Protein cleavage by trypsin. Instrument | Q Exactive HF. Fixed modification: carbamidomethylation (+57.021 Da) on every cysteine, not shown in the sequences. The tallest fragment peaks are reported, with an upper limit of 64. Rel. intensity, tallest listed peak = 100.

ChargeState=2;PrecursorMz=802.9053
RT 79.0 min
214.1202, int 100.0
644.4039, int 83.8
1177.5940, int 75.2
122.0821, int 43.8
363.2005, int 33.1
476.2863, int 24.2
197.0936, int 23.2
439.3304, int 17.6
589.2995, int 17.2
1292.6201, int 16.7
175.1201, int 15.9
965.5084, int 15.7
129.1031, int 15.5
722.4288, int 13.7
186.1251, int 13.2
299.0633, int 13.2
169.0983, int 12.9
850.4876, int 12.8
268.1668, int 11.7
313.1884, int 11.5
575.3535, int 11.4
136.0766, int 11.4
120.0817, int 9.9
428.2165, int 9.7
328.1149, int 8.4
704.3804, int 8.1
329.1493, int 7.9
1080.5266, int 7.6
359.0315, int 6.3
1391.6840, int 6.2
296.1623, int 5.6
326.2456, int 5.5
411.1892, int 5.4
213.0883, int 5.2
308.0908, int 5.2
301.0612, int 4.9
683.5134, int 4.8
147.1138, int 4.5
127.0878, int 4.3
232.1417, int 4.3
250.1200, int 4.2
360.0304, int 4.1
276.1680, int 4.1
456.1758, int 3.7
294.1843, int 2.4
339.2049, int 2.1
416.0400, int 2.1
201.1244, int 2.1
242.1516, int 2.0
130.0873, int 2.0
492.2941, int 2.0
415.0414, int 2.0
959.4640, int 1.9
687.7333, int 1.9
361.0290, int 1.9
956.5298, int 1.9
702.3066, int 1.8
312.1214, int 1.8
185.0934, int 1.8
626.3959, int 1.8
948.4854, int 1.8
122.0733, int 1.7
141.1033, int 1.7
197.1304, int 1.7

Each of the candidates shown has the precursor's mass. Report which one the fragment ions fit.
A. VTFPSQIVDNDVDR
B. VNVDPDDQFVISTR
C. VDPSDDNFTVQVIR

B, sequence VNVDPDDQFVISTR.

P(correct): 0.99
Peaks accounted for: {"120.0817": "imm(F)", "175.1201": "y1", "185.0934": "internal DP-CO", "186.1251": "a2", "197.0936": "b2-NH3", "201.1244": "internal IS", "213.0883": "internal DP", "214.1202": "b2", "276.1680": "y2", "296.1623": "b3-NH3", "313.1884": "b3", "328.1149": "internal DPD", "329.1493": "internal NVD", "363.2005": "y3", "411.1892": "b4-NH3", "428.2165": "b4", "456.1758": "internal PDDQ", "476.2863": "y4", "575.3535": "y5", "589.2995": "y10++", "722.4288": "y6", "850.4876": "y7", "948.4854": "y8-NH3", "965.5084": "y8", "1177.5940": "y10", "1292.6201": "y11", "1391.6840": "y12"}